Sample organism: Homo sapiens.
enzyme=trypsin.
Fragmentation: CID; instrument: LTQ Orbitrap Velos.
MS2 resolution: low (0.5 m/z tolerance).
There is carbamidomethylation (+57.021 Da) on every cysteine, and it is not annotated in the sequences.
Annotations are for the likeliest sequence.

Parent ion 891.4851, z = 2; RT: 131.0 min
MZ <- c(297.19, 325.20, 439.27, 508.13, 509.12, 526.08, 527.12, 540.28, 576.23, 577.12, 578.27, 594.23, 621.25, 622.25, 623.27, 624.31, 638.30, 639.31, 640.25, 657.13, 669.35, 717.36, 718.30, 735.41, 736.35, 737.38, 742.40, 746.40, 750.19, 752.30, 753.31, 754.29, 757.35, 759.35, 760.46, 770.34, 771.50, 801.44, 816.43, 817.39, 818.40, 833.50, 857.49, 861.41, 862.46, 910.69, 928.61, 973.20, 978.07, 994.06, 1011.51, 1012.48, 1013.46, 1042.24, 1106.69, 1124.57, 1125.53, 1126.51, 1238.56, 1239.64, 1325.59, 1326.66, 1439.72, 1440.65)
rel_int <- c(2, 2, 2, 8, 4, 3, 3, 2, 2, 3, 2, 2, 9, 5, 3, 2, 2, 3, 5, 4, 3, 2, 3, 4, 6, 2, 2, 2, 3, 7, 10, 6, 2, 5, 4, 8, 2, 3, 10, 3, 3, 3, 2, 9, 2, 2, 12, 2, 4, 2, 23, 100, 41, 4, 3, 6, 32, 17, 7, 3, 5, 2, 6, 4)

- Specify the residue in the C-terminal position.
  It is lysine (K).

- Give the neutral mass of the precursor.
  1780.956 Da, calculated as (m/z − 1.00728) × 2.

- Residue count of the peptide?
  Number of residues: 15.

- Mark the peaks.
  b3-H2O 325.20
b4-H2O 439.27
b5-H2O 526.08
y4 540.28
b6-H2O 639.31
b6-NH3 640.25
b6 657.13
y5 669.35
b7-H2O 752.30
b7-NH3 753.31
b7-NH3 isotope 754.29
b7 770.34
b7 isotope 771.50
y6 816.43
y6 isotope 817.39
y8 1012.48
y8 isotope 1013.46
y9 1125.53
y9 isotope 1126.51
y10 1238.56
y10 isotope 1239.64
y11 1325.59
y11 isotope 1326.66
y12 1439.72
y12 isotope 1440.65

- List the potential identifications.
  ENVNSLLPVFEEFLK(+4.03)
Probability: 99%

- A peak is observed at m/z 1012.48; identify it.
  The peak at m/z 1012.48 is y8: the last 8 residues (PVFEEFLK), charge 1+.

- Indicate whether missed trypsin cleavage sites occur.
  None.

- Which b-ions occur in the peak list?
  b6 and b7.